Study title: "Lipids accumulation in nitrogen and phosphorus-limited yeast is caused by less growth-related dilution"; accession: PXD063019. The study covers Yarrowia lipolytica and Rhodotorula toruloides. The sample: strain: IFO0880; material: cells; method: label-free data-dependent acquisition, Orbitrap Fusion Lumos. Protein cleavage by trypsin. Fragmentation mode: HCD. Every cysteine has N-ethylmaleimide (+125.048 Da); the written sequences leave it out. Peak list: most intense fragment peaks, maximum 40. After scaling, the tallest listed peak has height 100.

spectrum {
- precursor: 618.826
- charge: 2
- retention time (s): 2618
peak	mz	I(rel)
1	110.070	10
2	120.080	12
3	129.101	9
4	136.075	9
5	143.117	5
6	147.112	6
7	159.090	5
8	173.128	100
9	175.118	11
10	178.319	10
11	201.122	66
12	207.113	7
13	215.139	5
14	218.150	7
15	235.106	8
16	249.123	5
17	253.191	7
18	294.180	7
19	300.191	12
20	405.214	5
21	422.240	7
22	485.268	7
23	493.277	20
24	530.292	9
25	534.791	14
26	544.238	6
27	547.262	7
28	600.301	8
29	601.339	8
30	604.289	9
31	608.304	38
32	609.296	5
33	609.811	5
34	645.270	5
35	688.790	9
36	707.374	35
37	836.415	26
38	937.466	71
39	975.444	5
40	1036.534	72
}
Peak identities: {"147.11": "y1", "294.18": "y2", "422.24": "y3", "493.28": "y4", "608.30": "y5", "707.37": "y6", "836.42": "y7", "937.47": "y8", "1036.53": "y9", "201.12": "b2", "300.19": "b3", "129.10": "y1-H2O", "405.21": "y3-NH3", "173.13": "a2", "609.81": "p-H2O++", "120.08": "immonium F"}
Match: TVVTEVN[Deamidated]AQFK (prob. 0.99)
PTMs: deamidation on N7; Formula: C55H89N13O19; Monoisotopic mass: 1235.6398 Da; Intensity explained: 73%; Bond coverage: 9 of 10; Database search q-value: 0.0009; Stretches of unproven order: T1-V2